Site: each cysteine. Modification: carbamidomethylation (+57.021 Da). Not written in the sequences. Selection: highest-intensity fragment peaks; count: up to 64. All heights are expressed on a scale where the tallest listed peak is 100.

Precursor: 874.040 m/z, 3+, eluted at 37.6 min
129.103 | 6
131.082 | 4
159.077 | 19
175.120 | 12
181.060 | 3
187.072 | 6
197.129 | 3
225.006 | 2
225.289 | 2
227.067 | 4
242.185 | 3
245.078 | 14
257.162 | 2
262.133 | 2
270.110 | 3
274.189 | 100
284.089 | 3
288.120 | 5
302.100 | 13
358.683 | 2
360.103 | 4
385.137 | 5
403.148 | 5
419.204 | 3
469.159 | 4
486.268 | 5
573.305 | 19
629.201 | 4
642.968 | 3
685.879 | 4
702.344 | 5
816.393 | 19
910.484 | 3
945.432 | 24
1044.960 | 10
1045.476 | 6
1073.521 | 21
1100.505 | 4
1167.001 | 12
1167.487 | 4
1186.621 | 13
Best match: TGEDEDEEDN[Deamidated]DALLKENESPDVR
How sure: confident
PTMs: deamidation on N10 | Monoisotopic mass: 2619.0944 Da | Explained intensity: 88% | Cleavages seen: 14 of 22 | Source protein: THO complex subunit 1 (THOC1, Q96FV9) | Taxon: Homo sapiens | Residues whose order the peaks leave open: T1-G2, D6-D11, A12-L13, P20-D21
Peak annotations: y2 274.189, y8 945.432, y9 1073.521, b2 159.077, y7 816.393, y5 573.305, ED internal 245.078, y10 1186.621, GED internal 302.100, y1 175.120, y20²⁺ 1167.001, y18²⁺ 1044.960, GE internal 187.072, b4 403.148, b3 288.120, y6 702.344, y4 486.268, b4-H2O 385.137, a2 131.082, ED-H2O internal 227.067, y12²⁺ 685.879, DED internal 360.103, b6-H2O 629.201, GED-H2O internal 284.089, LK internal 242.185, b3-H2O 270.110, y2-NH3 257.162

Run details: The specimen is from Homo sapiens. Peptides were generated by digestion with trypsin. Fragmentation: HCD.